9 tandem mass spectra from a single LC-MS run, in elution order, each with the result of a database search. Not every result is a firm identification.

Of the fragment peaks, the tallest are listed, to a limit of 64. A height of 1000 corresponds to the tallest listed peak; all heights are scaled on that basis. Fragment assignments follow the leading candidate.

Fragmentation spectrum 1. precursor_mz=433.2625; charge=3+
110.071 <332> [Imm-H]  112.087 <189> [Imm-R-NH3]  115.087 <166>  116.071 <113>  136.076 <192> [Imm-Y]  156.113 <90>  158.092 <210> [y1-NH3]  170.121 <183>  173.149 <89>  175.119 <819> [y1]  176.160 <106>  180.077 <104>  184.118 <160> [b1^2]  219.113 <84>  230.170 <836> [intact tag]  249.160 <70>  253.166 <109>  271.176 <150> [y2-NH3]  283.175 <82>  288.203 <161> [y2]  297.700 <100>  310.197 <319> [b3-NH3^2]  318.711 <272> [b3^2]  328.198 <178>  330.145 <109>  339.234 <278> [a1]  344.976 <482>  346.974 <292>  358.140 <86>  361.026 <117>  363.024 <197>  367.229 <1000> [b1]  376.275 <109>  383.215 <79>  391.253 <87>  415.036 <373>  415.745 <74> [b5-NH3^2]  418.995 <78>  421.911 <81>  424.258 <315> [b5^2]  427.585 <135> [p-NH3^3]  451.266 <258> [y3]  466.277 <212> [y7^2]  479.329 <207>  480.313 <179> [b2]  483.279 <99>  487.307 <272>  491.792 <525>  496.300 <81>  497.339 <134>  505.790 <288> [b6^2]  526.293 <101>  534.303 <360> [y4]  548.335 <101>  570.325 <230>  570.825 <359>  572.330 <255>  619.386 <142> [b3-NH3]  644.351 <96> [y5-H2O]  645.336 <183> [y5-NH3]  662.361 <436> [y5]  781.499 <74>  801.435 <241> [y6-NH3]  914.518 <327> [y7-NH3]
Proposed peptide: [+229.1629]-HLRQT[-18.0106]YIR
Assignment confidence: 90%
Residues whose order the peaks leave open: none

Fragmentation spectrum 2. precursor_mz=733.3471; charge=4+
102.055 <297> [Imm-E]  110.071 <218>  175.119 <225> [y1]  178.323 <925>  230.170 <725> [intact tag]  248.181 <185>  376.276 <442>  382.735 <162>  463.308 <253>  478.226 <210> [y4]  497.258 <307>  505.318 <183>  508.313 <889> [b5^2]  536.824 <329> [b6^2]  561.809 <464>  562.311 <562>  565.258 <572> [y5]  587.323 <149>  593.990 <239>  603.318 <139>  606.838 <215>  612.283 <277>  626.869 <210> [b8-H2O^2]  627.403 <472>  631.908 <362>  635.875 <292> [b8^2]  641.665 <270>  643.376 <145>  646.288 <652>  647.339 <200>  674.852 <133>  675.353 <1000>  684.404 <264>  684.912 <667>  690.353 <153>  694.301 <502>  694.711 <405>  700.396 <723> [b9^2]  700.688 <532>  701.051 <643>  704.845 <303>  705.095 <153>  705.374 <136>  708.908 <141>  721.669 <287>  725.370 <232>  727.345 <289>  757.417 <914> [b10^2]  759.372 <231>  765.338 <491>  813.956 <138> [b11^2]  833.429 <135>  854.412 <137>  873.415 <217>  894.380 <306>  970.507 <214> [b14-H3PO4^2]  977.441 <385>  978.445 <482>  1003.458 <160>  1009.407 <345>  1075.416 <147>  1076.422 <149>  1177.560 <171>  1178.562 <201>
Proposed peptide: [+229.1629]-EAK[+229.1629]LDGPTENIS[+79.9663]EDEAQSSSQ[+0.9840]R
Assignment confidence: 45%

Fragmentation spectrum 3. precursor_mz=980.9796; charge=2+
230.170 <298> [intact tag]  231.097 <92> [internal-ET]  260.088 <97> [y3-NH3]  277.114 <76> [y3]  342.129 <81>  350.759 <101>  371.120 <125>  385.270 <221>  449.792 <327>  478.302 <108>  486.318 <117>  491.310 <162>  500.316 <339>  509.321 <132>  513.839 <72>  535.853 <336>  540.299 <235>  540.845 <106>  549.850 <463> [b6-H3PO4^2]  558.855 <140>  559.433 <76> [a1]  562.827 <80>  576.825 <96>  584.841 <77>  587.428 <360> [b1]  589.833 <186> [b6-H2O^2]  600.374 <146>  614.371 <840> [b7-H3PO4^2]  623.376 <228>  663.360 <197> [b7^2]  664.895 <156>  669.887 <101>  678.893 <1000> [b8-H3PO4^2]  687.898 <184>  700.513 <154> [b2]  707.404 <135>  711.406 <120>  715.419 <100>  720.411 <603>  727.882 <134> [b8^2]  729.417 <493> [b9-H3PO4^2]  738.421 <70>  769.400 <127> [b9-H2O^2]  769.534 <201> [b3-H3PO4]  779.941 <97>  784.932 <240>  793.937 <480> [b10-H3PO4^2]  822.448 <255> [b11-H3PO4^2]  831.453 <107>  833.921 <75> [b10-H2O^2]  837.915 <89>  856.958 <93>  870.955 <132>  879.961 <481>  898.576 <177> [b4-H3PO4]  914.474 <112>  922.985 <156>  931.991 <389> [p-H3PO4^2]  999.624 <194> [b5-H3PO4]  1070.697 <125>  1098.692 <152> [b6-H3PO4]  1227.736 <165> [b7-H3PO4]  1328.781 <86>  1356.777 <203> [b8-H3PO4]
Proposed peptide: [+229.1629]-K[+229.1629]LS[+79.9663]ETVEETEGNS
Assignment confidence: 99%
Residues whose order the peaks leave open: S3-E7, T9-E10, G11-S13

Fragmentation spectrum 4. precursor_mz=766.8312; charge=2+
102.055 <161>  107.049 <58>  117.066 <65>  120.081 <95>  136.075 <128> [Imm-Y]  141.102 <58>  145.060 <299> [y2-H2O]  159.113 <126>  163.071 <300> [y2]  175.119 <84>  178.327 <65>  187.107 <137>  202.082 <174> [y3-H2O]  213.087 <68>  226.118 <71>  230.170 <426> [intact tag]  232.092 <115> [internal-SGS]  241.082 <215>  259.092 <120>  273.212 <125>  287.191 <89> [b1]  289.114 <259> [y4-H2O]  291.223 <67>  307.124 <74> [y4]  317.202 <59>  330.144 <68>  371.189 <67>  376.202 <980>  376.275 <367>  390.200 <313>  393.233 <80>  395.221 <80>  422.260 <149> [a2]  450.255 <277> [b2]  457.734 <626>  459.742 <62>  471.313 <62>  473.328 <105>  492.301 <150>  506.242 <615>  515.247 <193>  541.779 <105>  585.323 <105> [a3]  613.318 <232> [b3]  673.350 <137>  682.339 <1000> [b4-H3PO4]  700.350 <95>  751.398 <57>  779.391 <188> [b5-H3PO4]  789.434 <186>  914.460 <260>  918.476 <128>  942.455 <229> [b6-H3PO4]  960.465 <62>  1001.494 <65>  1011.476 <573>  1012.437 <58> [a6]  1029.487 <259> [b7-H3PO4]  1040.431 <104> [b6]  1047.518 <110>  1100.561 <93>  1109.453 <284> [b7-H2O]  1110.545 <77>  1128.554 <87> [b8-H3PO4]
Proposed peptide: [+229.1629]-GYYS[+79.9663]PYSVSGSG
Assignment confidence: 99%
Residues whose order the peaks leave open: S4-Y6, S7-V8, S9-G10, S11-G12

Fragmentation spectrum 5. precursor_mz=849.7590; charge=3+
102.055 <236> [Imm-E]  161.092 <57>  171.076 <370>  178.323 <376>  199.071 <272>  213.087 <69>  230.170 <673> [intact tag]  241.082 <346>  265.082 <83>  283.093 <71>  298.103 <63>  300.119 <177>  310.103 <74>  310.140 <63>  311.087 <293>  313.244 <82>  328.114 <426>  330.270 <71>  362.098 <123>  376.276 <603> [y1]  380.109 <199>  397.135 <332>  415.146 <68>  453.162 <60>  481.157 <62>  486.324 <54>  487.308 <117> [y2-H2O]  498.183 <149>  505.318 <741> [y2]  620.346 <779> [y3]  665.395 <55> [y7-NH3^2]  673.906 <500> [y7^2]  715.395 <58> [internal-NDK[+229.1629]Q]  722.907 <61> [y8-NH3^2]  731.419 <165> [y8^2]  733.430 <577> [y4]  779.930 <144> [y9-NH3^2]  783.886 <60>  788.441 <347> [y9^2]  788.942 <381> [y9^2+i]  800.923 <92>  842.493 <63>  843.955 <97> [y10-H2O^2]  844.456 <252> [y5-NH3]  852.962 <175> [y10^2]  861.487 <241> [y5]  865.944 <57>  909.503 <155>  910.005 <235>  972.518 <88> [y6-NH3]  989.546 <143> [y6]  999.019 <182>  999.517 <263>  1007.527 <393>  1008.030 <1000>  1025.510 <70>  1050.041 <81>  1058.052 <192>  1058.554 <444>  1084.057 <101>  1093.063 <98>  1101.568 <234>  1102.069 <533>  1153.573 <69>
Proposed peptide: [+229.1629]-ST[+79.9663]MDVENDK[+229.1629]QQLDEK[+229.1629]
Assignment confidence: 60%
Other contenders: [+229.1629]-S[+79.9663]TMDVENDK[+229.1629]QQLDEK[+229.1629] 35%
The peaks do not settle the modification site.

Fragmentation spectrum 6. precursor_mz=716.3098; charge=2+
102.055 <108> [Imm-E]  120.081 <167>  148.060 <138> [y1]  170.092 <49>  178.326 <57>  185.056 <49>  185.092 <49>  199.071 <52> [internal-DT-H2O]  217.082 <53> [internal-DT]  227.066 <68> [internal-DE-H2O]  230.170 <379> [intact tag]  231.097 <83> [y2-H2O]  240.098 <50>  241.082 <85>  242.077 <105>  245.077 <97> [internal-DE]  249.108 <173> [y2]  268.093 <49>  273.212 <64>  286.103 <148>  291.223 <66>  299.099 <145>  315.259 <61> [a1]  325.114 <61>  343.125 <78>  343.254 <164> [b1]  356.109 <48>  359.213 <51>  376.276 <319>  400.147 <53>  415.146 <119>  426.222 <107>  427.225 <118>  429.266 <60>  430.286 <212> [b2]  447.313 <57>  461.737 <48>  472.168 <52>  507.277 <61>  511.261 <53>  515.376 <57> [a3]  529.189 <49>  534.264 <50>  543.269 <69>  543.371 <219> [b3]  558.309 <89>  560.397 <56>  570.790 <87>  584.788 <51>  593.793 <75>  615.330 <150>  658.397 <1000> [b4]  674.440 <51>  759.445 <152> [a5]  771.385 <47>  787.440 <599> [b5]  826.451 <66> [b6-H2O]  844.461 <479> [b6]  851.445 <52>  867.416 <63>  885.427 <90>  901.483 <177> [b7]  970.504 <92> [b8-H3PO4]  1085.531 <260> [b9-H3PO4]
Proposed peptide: [+229.1629]-LSLDEGGS[+79.9663]DTE
Assignment confidence: 99%
Residues whose order the peaks leave open: S8-D9

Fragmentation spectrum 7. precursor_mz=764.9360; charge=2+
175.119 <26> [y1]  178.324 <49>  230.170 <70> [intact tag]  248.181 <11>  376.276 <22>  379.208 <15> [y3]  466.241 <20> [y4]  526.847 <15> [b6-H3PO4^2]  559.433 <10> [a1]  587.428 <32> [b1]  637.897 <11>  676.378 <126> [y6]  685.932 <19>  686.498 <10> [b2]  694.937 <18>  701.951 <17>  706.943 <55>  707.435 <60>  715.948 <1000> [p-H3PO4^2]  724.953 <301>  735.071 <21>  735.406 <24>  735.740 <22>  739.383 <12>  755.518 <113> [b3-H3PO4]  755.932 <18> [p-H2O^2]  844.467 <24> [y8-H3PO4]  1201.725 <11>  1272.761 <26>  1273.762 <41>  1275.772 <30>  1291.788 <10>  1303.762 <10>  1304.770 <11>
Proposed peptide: [+229.1629]-K[+229.1629]VS[+79.9663]PLSFGR
Assignment confidence: 99%
Residues whose order the peaks leave open: P4-L5, F7-G8

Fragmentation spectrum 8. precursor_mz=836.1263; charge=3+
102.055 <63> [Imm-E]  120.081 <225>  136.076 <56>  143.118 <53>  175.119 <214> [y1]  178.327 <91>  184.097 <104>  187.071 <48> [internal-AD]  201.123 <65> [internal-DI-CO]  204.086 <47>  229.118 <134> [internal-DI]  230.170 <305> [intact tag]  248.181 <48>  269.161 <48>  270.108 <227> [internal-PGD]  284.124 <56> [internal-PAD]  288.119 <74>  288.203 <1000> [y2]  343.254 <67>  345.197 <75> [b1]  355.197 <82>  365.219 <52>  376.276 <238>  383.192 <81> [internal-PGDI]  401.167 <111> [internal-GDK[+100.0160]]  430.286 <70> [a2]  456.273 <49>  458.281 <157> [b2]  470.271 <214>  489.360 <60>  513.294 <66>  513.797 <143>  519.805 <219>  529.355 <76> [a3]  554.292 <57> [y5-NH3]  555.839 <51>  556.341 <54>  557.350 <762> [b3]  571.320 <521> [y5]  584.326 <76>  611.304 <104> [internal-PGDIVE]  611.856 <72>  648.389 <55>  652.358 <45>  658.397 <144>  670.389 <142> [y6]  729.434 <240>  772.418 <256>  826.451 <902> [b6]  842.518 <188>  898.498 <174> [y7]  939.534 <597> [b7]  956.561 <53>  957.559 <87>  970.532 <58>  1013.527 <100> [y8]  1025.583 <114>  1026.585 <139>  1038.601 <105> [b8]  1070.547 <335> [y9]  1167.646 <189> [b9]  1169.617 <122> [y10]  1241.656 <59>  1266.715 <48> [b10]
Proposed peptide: [+229.1629]-DIVPGDIVEVAVGDK[+100.0160]VPADIR
Assignment confidence: 45%
Other contenders: [+229.1629]-DIVPGDIVEVAVGDK[+100.0160]VPADLR 45%
Mass alone cannot separate the I and L versions.

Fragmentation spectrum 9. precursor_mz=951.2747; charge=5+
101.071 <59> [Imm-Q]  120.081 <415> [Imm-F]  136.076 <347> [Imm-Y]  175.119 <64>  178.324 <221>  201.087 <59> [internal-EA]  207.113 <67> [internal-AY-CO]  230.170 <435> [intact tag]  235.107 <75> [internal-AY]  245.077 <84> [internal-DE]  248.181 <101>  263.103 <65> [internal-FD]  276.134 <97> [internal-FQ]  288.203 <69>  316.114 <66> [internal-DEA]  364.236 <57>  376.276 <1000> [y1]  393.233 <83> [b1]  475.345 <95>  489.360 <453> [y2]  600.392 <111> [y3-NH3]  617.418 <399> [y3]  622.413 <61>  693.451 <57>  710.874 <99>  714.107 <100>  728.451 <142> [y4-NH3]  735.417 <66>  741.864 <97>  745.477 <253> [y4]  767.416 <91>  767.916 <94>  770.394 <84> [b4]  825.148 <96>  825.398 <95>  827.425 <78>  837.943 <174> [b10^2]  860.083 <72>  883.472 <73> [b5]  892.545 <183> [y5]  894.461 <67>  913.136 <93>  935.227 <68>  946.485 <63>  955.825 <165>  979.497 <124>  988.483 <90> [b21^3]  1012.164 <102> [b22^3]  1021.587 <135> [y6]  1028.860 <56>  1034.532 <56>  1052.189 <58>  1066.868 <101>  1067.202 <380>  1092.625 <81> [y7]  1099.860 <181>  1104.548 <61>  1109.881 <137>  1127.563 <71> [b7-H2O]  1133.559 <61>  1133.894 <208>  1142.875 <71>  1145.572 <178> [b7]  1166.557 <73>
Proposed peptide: [+229.1629]-YTFEIFDGK[+229.1629]DSHQRSLDLS[+79.9663]GQAFDEAYAEFQQLK[+229.1629] selected as M+1
Assignment confidence: 30%
Other contenders: [+229.1629]-YTFEIFDGK[+229.1629]DSHQRS[+79.9663]LDLSGQAFDEAYAEFQQLK[+229.1629] selected as M+1 25%; [+229.1629]-YTFEIFDGK[+229.1629]DS[+79.9663]HQRSLDLSGQAFDEAYAEFQQLK[+229.1629] selected as M+1 25%; [+229.1629]-YTFEIFDGK[+229.1629]DSHQRSLDLSGQAFDEAY[+79.9663]AEFQQLK[+229.1629] selected as M+1 5%
The peaks do not settle the modification site.

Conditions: Organism(s): Mus musculus. Experimental condition: strain: C57BL/6J; material: quadriceps muscle; extract: TiO2 phosphopeptide enrichment (acetyl-lysine flow-through); sex: male; mixed groups: young, aged, aged + Corylin, pooled reference. Proteolysis was carried out with trypsin. Note that the instrument was Orbitrap Fusion Lumos.